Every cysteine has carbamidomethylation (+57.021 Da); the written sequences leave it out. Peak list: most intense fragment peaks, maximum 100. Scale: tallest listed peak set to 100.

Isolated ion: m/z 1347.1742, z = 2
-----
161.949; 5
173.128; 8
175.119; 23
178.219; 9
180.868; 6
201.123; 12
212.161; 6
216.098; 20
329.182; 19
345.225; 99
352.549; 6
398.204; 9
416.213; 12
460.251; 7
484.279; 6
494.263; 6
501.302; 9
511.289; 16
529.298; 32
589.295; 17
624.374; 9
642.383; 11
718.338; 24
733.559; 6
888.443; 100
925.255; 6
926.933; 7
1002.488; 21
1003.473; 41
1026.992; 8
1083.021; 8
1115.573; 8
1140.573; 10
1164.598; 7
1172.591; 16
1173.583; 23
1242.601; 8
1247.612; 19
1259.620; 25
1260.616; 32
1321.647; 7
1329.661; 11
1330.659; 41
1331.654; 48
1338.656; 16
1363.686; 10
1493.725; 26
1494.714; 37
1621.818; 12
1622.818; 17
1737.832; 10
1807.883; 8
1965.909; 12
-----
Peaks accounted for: [(173.128, "a2"), (175.119, "y1"), (201.123, "b2"), (216.098, "int(TN)"), (329.182, "int(TNL)"), (345.225, "y3"), (398.204, "b4-H2O"), (416.213, "b4"), (460.251, "y4"), (501.302, "a5"), (511.289, "b5-H2O"), (529.298, "b5"), (589.295, "y5"), (624.374, "b6-H2O"), (642.383, "b6"), (718.338, "y6"), (888.443, "y8"), (1002.488, "y9"), (1083.021, "y20++"), (1115.573, "y10"), (1172.591, "y11"), (1242.601, "y12-NH3"), (1259.620, "y12"), (1260.616, "y12 13C"), (1330.659, "y13"), (1331.654, "y13 13C"), (1338.656, "p-NH3++"), (1363.686, "b12"), (1493.725, "y14"), (1621.818, "y15"), (1622.818, "y15 13C")]
Proposed sequence: TVTNLLSNNDKYASGINGIEEDGIR
P(correct): 0.99
Next best: none found
Modified residues: none
Monoisotopic mass: 2692.3304 Da
Precursor error: +1.3 ppm
Backbone bonds with an ion: 17 of 24
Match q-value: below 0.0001
Protein match: YD repeat protein (Fjoh_0606, A5FMC0)
Position in protein: 610-634
Protein's organism: Flavobacterium johnsoniae
Residues the ladder does not order: T1-V2, T3-N4, S7-D10, G18-I19, G23-I24

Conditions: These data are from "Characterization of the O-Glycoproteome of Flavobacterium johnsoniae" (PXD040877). Sample organism: Flavobacterium johnsoniae UW101. Conditions of this sample: strain: UW101; extract: SDS-PAGE gel bands, trypsin digest. Digestion of the proteins employed trypsin. Instrument | Orbitrap Fusion Lumos.